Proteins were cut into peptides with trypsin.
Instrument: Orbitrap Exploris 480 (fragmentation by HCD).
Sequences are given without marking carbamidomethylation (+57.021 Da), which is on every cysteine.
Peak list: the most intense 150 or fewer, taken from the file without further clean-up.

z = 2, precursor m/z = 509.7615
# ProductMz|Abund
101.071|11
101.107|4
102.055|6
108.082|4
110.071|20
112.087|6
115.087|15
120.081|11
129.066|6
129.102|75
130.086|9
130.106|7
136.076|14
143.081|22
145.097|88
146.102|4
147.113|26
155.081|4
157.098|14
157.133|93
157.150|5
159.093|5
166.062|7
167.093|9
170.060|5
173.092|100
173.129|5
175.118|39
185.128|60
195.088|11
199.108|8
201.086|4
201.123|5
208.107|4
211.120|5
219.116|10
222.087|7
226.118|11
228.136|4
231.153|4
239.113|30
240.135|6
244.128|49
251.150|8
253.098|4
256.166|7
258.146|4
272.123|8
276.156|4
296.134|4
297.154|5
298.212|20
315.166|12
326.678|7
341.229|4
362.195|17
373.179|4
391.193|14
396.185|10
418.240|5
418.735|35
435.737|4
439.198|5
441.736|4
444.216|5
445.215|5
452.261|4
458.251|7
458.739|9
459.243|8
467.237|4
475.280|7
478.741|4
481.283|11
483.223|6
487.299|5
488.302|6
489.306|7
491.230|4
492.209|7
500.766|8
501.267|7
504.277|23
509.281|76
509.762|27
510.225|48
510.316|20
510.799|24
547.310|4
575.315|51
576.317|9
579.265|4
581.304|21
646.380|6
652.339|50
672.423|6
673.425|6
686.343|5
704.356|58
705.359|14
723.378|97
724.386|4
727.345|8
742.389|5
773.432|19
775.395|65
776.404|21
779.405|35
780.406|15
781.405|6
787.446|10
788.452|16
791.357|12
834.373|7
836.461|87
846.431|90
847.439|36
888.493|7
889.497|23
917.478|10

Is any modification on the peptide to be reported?
No, nothing to report.

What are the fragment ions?
b2 at 173.092, y8 at 846.431, a2 at 145.097, y7 at 775.395, y6 at 704.356, y5 at 575.315, b3 at 244.128, y1 at 175.118, y8 M+1 at 847.439, parent++ at 509.762, y4 at 504.277, y7 M+1 at 776.404, y6 M+1 at 705.359, y3 at 391.193, b4 at 315.166, b3-H2O at 226.118, y5 M+1 at 576.317, int AAE at 272.123, R-NH3 immonium at 112.087, E immonium at 102.055, b4-H2O at 297.154, y6-H2O at 686.343, b2-H2O at 155.081, y3-H2O at 373.179, a2 M+1 at 146.102

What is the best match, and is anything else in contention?
  TAAAEALSER - 0.99

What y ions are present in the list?
y1, y3, y4, y5, y6, y7 and y8.

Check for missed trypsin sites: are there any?
Zero.

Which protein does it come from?
Regulator of flagellar and motility genes, also regulates rem (visR, Q1MLG2, Rhizobium johnstonii), residues 181 to 190; the same sequence is also encoded elsewhere (other genes: 13).